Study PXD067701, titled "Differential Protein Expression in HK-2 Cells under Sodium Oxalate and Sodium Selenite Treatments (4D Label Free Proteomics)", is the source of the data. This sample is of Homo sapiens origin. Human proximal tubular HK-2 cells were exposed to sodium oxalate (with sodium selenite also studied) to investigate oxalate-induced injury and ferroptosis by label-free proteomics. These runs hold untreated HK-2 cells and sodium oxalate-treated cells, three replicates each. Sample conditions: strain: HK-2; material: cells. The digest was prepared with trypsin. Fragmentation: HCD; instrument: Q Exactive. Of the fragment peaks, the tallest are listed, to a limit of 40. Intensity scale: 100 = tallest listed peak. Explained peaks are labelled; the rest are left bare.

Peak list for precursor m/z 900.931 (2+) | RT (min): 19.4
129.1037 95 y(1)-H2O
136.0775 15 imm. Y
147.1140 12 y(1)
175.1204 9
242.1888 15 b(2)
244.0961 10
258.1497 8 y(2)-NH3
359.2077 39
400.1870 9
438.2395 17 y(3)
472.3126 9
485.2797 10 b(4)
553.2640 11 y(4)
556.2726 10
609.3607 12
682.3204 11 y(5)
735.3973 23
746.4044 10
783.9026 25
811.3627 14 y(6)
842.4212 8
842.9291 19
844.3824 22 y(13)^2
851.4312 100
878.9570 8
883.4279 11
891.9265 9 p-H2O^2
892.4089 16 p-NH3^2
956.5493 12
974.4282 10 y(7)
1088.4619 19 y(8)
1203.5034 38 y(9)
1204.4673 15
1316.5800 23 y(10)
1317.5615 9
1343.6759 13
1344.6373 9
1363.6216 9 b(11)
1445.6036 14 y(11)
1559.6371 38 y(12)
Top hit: IKNEIDNYEEDYQK, 0.99
Modifications: none
Matched intensity: 53%
Cleavages seen: 12 of 13
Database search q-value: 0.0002
Protein: Spectrin beta chain, non-erythrocytic 1 (SPTBN1, Q01082)
Measured neutral mass: 1799.847 Da
Order not shown by the fragments: Y12-Q13